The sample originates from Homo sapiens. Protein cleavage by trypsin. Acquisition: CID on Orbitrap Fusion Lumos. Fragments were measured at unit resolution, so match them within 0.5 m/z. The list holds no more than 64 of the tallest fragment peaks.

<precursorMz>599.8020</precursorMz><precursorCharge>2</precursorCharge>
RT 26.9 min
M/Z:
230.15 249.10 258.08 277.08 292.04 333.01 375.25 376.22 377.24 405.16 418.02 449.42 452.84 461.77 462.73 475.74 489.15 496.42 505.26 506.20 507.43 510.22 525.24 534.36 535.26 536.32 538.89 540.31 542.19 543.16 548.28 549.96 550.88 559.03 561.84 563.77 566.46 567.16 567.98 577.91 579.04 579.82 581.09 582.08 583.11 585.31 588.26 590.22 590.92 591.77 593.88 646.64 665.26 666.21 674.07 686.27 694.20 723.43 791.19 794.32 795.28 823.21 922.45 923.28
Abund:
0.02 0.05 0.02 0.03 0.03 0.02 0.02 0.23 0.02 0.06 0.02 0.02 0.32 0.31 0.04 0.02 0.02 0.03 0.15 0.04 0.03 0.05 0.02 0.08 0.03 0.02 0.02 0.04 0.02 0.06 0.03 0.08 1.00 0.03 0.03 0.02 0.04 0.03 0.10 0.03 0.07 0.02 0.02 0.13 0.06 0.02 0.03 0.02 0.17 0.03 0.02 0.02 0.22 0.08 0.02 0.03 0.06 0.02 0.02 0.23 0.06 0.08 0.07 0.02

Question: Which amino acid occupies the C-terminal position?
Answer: Lysine, K.

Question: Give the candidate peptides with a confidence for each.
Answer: LYQEC[+57.0215]EK[+229.1629]
Confidence in the match: very strong, 99%

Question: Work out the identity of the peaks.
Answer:
* 249.10 = a2
* 277.08 = b2
* 376.22 = y1
* 405.16 = b3
* 452.84 = y5-H2O^2+
* 461.77 = y5^2+
* 505.26 = y2
* 543.16 = y6^2+
* 590.92 = p-H2O^2+
* 665.26 = y3
* 694.20 = b5
* 794.32 = y4
* 823.21 = b6
* 922.45 = y5
* 923.28 = y5 13C

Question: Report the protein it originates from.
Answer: Heat shock 70 kDa protein 4L (HSPA4L, O95757), residues 266 to 272; it is shared, with other genes numbering 1.

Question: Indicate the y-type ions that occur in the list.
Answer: y1, y2, y3, y4, y5 and y6.

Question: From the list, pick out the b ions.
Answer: b2, b3, b5 and b6.